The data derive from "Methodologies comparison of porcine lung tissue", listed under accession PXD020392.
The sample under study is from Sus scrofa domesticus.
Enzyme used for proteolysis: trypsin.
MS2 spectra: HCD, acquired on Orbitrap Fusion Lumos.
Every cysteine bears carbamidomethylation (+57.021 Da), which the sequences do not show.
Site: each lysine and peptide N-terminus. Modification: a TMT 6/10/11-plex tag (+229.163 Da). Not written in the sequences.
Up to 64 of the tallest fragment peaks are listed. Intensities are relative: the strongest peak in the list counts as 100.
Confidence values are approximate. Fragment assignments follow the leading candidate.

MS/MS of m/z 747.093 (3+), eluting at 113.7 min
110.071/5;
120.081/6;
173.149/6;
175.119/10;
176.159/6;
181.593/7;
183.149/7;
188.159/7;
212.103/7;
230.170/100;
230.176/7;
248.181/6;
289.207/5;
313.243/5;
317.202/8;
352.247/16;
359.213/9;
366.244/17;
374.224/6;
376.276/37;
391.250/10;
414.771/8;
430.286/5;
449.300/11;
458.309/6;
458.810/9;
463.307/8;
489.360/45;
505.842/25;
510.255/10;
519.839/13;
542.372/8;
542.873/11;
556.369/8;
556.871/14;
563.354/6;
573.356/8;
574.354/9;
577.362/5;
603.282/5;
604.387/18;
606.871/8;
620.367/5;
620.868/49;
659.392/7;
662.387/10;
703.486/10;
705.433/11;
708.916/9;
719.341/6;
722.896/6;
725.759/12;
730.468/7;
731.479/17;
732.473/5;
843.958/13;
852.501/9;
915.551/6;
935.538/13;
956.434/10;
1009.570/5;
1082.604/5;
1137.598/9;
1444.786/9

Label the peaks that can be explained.
120.081 is imm(F) | 230.170 is cleaved tag | 289.207 is a1 | 317.202 is b1 | 366.244 is b3(2+) | 374.224 is b2 | 376.276 is y1 | 414.771 is b4(2+) | 489.360 is y2 | 510.255 is internal-PPISD | 519.839 is b6(2+) | 563.354 is b7(2+) | 604.387 is y3 | 620.868 is b8(2+) | 703.486 is a3 | 705.433 is y4 | 725.759 is p-CH4SO(3+) | 731.479 is b3 | 852.501 is y5 | 935.538 is y6-CH4SO | 1137.598 is y8-CH4SO | 1444.786 is y11-CH4SO

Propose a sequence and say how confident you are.
  SGKPPISDM(ox)FTDLK (confidence 99%)

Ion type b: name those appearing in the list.
b1, b2, b3, b4, b6, b7 and b8.